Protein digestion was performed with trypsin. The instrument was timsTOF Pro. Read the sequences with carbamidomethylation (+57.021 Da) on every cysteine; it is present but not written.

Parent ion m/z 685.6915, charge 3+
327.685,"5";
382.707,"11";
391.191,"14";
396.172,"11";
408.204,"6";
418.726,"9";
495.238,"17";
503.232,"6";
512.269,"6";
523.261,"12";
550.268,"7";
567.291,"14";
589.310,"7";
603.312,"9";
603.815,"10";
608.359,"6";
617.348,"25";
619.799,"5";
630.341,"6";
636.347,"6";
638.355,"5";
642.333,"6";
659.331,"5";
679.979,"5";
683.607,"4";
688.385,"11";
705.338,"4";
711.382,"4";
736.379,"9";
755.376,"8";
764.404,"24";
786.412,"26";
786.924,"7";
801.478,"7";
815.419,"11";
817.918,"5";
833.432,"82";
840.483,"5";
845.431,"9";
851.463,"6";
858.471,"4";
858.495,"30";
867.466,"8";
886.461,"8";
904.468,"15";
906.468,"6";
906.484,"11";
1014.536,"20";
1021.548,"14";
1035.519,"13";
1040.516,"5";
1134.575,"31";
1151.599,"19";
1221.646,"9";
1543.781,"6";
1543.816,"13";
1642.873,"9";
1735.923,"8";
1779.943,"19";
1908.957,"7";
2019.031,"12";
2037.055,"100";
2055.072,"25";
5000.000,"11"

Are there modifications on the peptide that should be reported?
No, none to report.

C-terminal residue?
K, that is, lysine.

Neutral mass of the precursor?
Multiplying (m/z − 1.00728) by 3 gives a neutral mass of 2054.053 Da.

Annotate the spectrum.
833.432 y7, 1134.575 b9-NH3, 2055.072 prec, 1014.536 b8, 1779.943 y15, 1151.599 b9, 495.238 b4-NH3, 904.468 y8, 1543.816 y13, 815.419 y7-H2O, 396.172 b3-NH3, 603.815 b10-NH3^2+ isotope, 603.312 b10-NH3^2+, 1642.873 y14, 736.379 y6, 886.461 b15^2+, 550.268 PFFTG internal, 1908.957 b16, 589.310 y5, 512.269 b4, 642.333 y11^2+, 659.331 b5

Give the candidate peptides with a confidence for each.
{"QFHVFILEHAPFFTGHK": "99%"}

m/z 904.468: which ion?
The peak at m/z 904.468 belongs to y8, i.e. the last 8 residues (APFFTGHK), charge 1+.

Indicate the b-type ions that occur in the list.
b4, b5, b8, b9, b15 and b16.

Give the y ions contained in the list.
y5, y6, y7, y8, y11, y13, y14 and y15.

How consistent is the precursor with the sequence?
The calculated m/z comes out at 685.6915, for an error of 0.0 ppm.